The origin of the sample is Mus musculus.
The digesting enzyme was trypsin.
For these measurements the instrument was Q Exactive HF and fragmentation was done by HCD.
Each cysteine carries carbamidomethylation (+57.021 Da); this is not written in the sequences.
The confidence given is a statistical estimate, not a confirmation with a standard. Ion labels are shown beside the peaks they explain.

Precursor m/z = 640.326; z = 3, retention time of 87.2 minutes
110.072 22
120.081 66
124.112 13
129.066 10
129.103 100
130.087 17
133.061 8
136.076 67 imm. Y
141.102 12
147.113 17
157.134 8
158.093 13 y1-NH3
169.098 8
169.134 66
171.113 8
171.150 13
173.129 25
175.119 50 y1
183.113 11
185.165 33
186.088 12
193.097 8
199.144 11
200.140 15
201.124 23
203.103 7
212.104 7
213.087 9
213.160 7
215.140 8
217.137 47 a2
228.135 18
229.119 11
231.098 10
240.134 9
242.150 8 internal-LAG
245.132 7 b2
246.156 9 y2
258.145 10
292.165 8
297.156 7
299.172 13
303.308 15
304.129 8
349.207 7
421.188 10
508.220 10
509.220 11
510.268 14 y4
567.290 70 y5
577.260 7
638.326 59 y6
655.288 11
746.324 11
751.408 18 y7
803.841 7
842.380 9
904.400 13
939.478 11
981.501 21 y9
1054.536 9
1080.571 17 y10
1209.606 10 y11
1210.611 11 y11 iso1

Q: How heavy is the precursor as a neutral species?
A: First m/z − 1.00728, then × 3: 1917.956 Da.

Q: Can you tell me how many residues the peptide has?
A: A total of 17 residues.

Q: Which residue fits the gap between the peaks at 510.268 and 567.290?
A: The difference is 57.022, which corresponds to glycine (G), residue mass 57.021.

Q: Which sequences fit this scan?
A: IMSSYKEVTELAGYTAR
Match confidence: 99%

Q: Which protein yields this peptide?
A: ATP-binding cassette sub-family D member 1 (Abcd1, P48410), residues 402 to 418.

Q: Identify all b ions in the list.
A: b2.

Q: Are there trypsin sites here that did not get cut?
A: Number missed: 1, directly after K6.

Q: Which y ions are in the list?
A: y1, y2, y4, y5, y6, y7, y9, y10 and y11.